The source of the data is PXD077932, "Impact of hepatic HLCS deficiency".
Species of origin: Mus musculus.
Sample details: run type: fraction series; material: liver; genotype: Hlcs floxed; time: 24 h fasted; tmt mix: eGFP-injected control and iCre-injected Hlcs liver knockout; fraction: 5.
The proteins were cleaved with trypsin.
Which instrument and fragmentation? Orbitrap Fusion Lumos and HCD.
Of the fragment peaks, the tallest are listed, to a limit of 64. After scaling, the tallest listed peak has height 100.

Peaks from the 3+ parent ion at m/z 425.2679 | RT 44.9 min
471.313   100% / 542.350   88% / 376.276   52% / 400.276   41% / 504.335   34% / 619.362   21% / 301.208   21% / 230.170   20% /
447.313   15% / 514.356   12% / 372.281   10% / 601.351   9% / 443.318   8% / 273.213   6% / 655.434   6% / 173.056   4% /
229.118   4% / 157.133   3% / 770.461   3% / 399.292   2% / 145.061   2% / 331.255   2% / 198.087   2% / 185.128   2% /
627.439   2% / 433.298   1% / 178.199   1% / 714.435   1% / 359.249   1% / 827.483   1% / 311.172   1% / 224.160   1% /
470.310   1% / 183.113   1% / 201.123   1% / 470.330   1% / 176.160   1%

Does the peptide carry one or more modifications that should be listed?
Yes, the peptide has a TMT 6/10/11-plex tag on the N-terminus and a TMT 6/10/11-plex tag on K9.

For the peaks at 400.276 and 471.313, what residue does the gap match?
The interval measures 71.037 and matches alanine (A), residue mass 71.037.

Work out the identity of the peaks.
[(376.276, "y1 +K[TMT6plex]"), (447.313, "y2 +A"), (224.160, "y2^2+"), (504.335, "y3 +G"), (619.362, "y4 +D"), (301.208, "b1 +[TMT6plex]-A"), (400.276, "b2 +V"), (471.313, "b3 +A"), (542.350, "b4 +A"), (655.434, "b5 +L"), (770.461, "b6 +D"), (827.483, "b7 +G"), (359.249, "y1-NH3"), (601.351, "y4-H2O"), (714.435, "y5-H2O"), (273.213, "a1"), (372.281, "a2"), (443.318, "a3"), (514.356, "a4"), (627.439, "a5"), (145.061, "DG-CO internal"), (157.133, "AL-CO internal"), (173.056, "DG internal"), (185.128, "AL internal"), (201.123, "LD-CO internal"), (229.118, "LD internal"), (230.170, "tag ion")]

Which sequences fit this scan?
1. [TMT6plex]-AVAALDGAK[TMT6plex] [near certain]